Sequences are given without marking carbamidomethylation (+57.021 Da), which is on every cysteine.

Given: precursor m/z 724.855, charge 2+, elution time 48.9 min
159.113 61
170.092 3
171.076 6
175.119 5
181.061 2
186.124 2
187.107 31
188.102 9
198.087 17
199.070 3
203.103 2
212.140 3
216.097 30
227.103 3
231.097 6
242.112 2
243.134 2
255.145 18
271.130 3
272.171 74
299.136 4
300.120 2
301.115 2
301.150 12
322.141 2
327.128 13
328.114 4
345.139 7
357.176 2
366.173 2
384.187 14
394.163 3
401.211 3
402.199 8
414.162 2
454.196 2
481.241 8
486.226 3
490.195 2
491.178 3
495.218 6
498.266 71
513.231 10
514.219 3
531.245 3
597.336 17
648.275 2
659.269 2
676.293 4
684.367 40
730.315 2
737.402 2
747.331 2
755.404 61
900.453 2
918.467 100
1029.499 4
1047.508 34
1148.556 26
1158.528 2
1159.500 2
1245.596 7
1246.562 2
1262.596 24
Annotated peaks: a2 = 159.113 | y1 = 175.119 | b2 = 187.107 | internal-NT-CO = 188.102 | internal-NT-H2O = 198.087 | internal-TE-CO = 203.103 | internal-NT = 216.097 | internal-PE = 227.103 | internal-TE = 231.097 | y2-NH3 = 255.145 | y2 = 272.171 | b3 = 301.150 | internal-YAS = 322.141 | internal-NTE-H2O = 327.128 | internal-NTE = 345.139 | b4-H2O = 384.187 | internal-TEY = 394.163 | y3 = 401.211 | b4 = 402.199 | y4-NH3 = 481.241 | y4 = 498.266 | b5-H2O = 513.231 | b5 = 531.245 | y5 = 597.336 | b6-H2O = 676.293 | y6 = 684.367 | b7-H2O = 747.331 | y7 = 755.404 | y8-H2O = 900.453 | y8 = 918.467 | y9-H2O = 1029.499 | y9 = 1047.508 | y10 = 1148.556 | y11 = 1262.596
Proposed sequence: SVNTEYASVPEPR
Confidence: 99%
Formula: C62H97N17O23 | Calculated mass: 1447.6943 Da | Share of listed intensity explained: 90% | Bond coverage: 11 of 12 | Taxon: Cupriavidus metallidurans | Measured neutral mass: 1447.695 Da | Order not shown by the fragments: S1-V2

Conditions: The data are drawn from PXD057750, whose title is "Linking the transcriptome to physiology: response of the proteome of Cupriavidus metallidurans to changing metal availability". Material from Cupriavidus metallidurans CH34 was analysed. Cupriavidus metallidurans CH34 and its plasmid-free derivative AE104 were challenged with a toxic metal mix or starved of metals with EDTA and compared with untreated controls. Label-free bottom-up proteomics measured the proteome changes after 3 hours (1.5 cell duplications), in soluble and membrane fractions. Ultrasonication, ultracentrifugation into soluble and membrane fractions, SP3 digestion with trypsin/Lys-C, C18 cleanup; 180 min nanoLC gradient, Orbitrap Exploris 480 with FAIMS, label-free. Sample conditions: medium: Tris-buffered mineral salt medium with sodium gluconate. The proteins were cleaved with trypsin. Instrument: Orbitrap Exploris 480 (fragmentation by HCD).